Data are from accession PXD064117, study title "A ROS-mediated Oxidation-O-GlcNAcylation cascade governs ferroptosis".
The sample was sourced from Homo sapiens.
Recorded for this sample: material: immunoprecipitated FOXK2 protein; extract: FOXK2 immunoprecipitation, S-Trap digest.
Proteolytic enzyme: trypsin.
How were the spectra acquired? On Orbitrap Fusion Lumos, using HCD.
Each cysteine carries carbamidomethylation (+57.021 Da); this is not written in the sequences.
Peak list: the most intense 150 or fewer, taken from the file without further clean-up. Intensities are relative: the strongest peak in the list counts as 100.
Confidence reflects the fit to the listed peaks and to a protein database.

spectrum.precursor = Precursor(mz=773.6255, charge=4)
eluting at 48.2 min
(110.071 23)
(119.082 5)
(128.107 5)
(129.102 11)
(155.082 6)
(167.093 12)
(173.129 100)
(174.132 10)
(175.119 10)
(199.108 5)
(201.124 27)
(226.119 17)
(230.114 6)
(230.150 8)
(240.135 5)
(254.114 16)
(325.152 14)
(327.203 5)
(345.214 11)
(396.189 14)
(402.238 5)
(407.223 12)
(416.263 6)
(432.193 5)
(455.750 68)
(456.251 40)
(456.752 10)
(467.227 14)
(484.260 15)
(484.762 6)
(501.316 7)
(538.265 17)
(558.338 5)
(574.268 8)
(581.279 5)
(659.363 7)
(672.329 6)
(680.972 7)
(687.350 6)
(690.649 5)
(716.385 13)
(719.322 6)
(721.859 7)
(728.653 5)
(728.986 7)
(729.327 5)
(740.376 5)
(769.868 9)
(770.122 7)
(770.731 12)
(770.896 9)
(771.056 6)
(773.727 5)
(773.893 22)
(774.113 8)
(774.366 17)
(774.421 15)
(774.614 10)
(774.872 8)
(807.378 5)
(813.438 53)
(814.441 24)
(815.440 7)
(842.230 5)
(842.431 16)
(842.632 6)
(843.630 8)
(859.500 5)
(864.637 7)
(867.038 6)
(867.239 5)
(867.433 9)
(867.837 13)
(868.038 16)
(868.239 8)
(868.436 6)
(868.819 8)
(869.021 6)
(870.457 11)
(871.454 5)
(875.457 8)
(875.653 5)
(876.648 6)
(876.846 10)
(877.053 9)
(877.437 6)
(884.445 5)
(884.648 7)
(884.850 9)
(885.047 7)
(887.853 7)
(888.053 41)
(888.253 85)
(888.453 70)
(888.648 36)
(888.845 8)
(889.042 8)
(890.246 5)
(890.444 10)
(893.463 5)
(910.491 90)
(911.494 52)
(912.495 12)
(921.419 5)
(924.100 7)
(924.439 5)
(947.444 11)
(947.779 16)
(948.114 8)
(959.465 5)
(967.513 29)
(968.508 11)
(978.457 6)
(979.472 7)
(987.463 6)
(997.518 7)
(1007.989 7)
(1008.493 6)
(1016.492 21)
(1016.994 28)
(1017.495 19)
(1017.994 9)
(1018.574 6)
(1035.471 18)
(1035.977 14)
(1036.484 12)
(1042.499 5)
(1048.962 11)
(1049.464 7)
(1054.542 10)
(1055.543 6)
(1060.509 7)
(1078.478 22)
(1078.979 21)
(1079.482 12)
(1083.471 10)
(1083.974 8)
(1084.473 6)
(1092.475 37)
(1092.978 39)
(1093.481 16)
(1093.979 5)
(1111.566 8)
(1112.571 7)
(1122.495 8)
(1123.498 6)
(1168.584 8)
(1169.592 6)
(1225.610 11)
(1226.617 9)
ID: M(+15.99)AAAAAALSGAGTPPAGGGAGGGGAGGGGSPPGGWAVAR (confidence 0.90)
Chemical formula: C129H203N43O44S; Error: +1.3 ppm; Share of listed intensity explained: 32%; Bonds covered: 16 of 38; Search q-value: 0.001; Protein: Forkhead box protein K2 (FOXK2, Q01167); Species: Homo sapiens; Measured neutral mass: 3090.473 Da
Assignments:
175.119 → y1
416.263 → y4
659.363 → y6
716.385 → y7
813.438 → y8
407.223 → y8++
910.491 → y9
455.750 → y9++
997.518 → y10
1054.542 → y11
1111.566 → y12
1168.584 → y13
1225.610 → y14
1016.492 → y26++
432.193 → b5
574.268 → b7
687.350 → b8
959.465 → b12
1060.509 → b13
893.463 → y9-NH3
1007.989 → y26-NH3++
155.082 → b2-CH4SO
226.119 → b3-CH4SO
1042.499 → b13-H2O
230.114 → int(AGT)
327.203 → int(AAAL)
456.251 → y9++ iso1
456.752 → y9++ iso2
814.441 → y8 iso1
815.440 → y8 iso2
911.494 → y9 iso1
912.495 → y9 iso2
1008.493 → y26-NH3++ iso1
1016.994 → y26++ iso1
1017.495 → y26++ iso2
1017.994 → y26++ iso3
1055.543 → y11 iso1
1112.571 → y12 iso1
1169.592 → y13 iso1
1226.617 → y14 iso1